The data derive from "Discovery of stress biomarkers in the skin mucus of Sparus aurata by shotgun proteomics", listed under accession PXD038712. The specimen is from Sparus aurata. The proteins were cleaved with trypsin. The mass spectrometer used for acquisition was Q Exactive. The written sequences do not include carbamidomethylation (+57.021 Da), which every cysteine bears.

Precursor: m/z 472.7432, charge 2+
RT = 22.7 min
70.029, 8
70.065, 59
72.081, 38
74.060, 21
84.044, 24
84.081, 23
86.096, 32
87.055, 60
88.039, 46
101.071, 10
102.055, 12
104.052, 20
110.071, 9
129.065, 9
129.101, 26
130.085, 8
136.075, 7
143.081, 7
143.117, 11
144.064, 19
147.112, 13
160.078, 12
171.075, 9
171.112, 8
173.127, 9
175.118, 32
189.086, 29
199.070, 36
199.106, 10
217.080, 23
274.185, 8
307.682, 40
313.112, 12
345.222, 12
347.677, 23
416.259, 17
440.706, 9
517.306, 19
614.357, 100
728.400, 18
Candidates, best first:
1. DTNPTAAVR - almost certain, 99%
Modifications: none
Elemental formula: C38H65N13O15
Intensity explained: 68%
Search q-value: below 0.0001
Species: Sparus aurata
Residues whose order the peaks leave open: D1-T2
Identified fragments: 175.118 -> y1 | 274.185 -> y2 | 345.222 -> y3 | 416.259 -> y4 | 517.306 -> y5 | 614.357 -> y6 | 307.682 -> y6^2+ | 728.400 -> y7 | 217.080 -> b2 | 199.070 -> b2-H2O | 313.112 -> b3-H2O | 88.039 -> a1 | 189.086 -> a2 | 143.081 -> internal AA | 143.117 -> internal AV-CO | 171.112 -> internal AV | 199.106 -> internal PT | 70.065 -> imm(P) | 72.081 -> imm(V) | 74.060 -> imm(T) | 87.055 -> imm(N)